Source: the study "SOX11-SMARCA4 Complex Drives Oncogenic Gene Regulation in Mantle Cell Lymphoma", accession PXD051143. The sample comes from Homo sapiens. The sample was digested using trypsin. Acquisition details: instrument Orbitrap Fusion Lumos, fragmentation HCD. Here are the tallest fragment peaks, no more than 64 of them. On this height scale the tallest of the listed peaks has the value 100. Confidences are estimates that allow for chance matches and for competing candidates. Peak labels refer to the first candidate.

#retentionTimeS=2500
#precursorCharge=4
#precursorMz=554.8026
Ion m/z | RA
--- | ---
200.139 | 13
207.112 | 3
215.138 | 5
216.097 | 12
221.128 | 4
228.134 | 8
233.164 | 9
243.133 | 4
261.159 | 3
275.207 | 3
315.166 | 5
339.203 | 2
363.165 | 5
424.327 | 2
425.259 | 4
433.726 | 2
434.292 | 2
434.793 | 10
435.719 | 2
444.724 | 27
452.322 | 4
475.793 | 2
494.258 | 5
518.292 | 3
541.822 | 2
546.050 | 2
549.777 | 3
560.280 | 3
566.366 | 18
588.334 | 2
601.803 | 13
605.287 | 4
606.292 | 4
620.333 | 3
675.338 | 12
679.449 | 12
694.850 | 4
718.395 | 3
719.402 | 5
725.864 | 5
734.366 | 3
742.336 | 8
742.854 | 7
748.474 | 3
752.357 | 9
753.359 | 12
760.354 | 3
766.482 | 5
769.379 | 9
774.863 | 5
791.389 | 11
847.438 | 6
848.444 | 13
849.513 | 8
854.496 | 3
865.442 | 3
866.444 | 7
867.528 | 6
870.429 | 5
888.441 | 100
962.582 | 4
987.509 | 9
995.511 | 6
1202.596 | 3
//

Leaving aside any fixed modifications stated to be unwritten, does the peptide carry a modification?
Nope.

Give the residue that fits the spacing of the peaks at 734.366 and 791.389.
Gap: 57.023 | Match: glycine (G) | Residue mass: 57.021

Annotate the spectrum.
275.207 y2 +KK | 518.292 y4 +NE | 734.366 y6 +SE | 791.389 y7 +G | 888.441 y8 +P | 444.724 y8^2 | 987.509 y9 +V | 494.258 y9^2 | 1202.596 y11 +SQ | 601.803 y11^2 | 675.338 y12^2 +F | 725.864 y13^2 +T | 769.379 y14^2 +S | 228.134 b2 +NI | 566.366 b5 +KPL | 679.449 b6 +L | 766.482 b7 +S | 867.528 b8 +T | 315.166 y5-H2O^2 | 870.429 y8-H2O | 435.719 y8-H2O^2 | 549.777 y10-NH3^2 | 339.203 b3-NH3 | 748.474 b7-H2O | 849.513 b8-H2O | 425.259 b8-H2O^2 | 200.139 a2 | 216.097 internal SQ | 363.165 internal FSQ | 452.322 internal IKPL

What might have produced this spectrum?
{"NIKPLLSTFSQVPGSENEKK": "almost certain"}